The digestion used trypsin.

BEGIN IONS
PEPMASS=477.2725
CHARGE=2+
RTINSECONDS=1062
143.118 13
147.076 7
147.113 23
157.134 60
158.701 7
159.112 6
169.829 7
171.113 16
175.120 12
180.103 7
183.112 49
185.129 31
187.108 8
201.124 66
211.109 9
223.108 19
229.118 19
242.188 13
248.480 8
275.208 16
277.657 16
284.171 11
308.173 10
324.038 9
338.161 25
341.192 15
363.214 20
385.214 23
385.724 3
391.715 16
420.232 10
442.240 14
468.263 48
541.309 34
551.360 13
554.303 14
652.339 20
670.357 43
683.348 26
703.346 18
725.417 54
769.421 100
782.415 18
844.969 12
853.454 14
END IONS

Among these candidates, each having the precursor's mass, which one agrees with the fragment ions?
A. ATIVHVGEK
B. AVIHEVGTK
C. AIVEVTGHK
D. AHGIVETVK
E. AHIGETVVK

C - AIVEVTGHK. Totals of matched b and y ions: 1 for A, 3 for B, 9 for C, 1 for D and 1 for E.

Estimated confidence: 99%
Interpreted peaks: 769.42 = y7, 201.12 = internal VT, 157.13 = a2, 183.11 = internal VT-H2O, 670.36 = y6, 541.31 = y5, 185.13 = b2, 385.21 = y7++, 147.11 = y1, 652.34 = y6-H2O, 229.12 = internal VE, 341.19 = y3, 442.24 = y4, 284.17 = y2, 211.11 = internal VE-H2O